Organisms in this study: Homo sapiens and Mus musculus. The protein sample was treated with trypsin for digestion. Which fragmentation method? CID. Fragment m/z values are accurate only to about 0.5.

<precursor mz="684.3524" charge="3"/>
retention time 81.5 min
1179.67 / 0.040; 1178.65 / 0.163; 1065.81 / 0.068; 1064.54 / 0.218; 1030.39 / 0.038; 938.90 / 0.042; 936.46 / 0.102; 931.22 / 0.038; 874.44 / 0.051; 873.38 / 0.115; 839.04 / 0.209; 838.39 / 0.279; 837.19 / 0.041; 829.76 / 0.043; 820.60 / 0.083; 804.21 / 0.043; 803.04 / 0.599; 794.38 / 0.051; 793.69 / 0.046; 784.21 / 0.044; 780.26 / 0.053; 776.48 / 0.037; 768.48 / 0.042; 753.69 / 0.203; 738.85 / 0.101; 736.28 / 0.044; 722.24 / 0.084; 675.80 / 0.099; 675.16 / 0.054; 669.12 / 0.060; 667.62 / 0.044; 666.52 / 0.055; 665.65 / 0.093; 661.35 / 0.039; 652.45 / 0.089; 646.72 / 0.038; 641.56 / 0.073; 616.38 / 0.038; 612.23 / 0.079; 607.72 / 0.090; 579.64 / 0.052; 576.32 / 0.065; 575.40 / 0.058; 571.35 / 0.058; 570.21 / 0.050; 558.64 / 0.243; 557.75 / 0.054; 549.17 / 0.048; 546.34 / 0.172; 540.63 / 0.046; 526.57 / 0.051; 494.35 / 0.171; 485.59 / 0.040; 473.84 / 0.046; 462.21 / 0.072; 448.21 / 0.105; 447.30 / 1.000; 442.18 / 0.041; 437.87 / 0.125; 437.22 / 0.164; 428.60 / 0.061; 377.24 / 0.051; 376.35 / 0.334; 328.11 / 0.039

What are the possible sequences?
{"QFWIFDVQNPDDVAK[+229.1629]": "confident, 99%"}

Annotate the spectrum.
447.30 = y2 | 803.04 = b13²⁺ | 376.35 = y1 | 838.39 = b14²⁺ | 558.64 = y8²⁺ | 1064.54 = b8 | 753.69 = b12²⁺ | 546.34 = y3 | 494.35 = y7²⁺ | 437.22 = y6²⁺ | 1178.65 = b9 | 873.38 = y6 | 448.21 = y2+i | 936.46 = b7 | 738.85 = y11²⁺ | 665.65 = y10²⁺ | 607.72 = y9²⁺ | 722.24 = b5 | 462.21 = b3 | 575.40 = b4 | 377.24 = y1+i | 874.44 = y6+i | 1179.67 = b9+i | 661.35 = y4 | 776.48 = y5

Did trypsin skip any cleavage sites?
Zero missed sites.

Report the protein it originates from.
Platelet glycoprotein 4 (Cd36, Q08857, Mus musculus), residues 64 to 78.